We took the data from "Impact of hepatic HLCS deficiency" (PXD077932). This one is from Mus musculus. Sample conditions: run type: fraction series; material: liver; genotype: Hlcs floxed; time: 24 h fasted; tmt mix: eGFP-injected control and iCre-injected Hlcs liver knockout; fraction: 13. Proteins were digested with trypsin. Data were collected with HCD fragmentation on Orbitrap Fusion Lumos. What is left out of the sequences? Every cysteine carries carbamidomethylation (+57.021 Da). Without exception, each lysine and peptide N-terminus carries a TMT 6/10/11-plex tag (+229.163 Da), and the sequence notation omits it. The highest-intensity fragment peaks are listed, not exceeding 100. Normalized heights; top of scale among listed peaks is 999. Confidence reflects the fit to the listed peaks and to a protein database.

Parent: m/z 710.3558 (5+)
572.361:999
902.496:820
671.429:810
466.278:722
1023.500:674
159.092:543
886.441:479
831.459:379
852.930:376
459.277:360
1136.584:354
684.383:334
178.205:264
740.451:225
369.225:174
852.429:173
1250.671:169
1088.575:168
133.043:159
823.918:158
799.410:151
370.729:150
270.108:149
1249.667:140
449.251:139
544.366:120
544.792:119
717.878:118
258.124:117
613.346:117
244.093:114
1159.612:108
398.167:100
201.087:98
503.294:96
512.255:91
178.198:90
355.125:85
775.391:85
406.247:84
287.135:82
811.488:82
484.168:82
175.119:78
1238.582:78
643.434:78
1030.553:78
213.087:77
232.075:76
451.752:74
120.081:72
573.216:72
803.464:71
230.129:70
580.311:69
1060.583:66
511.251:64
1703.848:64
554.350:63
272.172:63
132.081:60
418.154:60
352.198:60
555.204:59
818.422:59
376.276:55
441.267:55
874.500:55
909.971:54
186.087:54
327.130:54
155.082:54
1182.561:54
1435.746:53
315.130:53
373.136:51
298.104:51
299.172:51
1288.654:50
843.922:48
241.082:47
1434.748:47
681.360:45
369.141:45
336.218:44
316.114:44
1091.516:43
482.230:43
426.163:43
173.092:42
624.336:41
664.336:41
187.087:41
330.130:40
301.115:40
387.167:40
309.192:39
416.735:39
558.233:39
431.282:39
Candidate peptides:
* GATLVCAWAEEGADALGPDGQLLHSDAFPPPR: 0.99
Molecular formula: C154[13C]4H240N41[15N]O49S
Mass error: +0.6 ppm
Matched intensity: 79%
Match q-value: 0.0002
Organism: Mus musculus
Observed mass: 3546.743 Da
Matched peaks: immonium F 120.081; immonium C(cam) 133.043; internal GP 155.082; immonium W 159.092; internal AT 173.092; y1 175.119; internal GQ 186.087; internal AE 201.087; internal PD 213.087; internal AW-CO 230.129; internal CA 232.075; internal GAD 244.093; internal AW 258.124; internal GPD 270.108; y2 272.172; internal EEG-H2O 298.104; internal GQL 299.172; internal DGQ 301.115; internal GADA 315.130; internal EEG 316.114; internal GPDG 327.130; internal AEE 330.130; y3-NH3 352.198; y3 369.225; internal EGAD 373.136; internal WAE 387.167; internal PDGQ 398.167; internal CAW 418.154; a3 431.282; b3-H2O 441.267; y4-NH3 449.251; b3 459.277; y4 466.278; internal PDGQL 511.251; y9++ 512.255; a4 544.366; b4-H2O 554.350; b4 572.361; y5 613.346; internal PDGQLL 624.336; a5 643.434; b5 671.429; y6 684.383; y13++ 717.878; y14++ 775.391; y7 799.410; a6 803.464; y15++ 823.918; b6 831.459; y16-NH3++ 843.922; y16++ 852.429; a7 874.500; y8 886.441; b7 902.496; y9 1023.500; a8 1060.583; b8 1088.575; y10 1136.584; b9 1159.612; y11 1249.667; y11 M+1 1250.671; b10 1288.654; y13 1434.748; y13 M+1 1435.746; y16 1703.848